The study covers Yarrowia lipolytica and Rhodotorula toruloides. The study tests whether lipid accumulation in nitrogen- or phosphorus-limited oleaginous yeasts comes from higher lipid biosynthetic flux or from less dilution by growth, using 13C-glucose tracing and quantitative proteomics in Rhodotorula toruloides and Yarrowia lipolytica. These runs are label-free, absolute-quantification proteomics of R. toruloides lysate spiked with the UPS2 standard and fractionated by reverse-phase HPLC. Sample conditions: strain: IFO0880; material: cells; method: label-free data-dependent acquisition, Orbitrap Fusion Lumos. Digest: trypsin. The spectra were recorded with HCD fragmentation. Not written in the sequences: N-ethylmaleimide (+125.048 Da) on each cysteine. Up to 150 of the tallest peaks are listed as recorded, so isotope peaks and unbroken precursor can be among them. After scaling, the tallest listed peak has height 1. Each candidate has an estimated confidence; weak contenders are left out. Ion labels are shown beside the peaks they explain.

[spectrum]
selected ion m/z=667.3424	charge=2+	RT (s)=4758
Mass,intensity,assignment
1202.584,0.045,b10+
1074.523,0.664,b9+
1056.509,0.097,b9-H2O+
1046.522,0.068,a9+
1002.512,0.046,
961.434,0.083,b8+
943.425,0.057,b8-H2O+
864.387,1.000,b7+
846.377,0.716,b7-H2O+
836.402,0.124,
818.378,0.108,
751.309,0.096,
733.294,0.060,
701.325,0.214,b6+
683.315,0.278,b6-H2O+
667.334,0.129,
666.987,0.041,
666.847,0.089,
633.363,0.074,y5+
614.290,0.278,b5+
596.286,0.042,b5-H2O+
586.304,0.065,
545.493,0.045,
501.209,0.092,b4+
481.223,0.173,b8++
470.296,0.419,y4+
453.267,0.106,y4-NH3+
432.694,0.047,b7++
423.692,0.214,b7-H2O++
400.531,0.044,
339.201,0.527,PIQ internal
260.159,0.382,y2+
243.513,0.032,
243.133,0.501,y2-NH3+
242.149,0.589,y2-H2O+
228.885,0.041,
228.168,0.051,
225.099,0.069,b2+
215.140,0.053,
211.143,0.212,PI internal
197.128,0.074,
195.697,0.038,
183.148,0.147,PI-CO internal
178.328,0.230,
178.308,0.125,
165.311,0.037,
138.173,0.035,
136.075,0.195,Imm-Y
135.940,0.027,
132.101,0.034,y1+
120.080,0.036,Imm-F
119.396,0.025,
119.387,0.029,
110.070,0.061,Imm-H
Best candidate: HSEFISYPIQL
Conf.: almost certain
Competing matches: none
Chemical formula: C63H92N14O18
Error: -0.9 ppm
Matched intensity: 82%
Backbone bonds with an ion: 8 of 10
Precursor neutral mass: 1332.670 Da
Order not shown by the fragments: H1-S2, E3-F4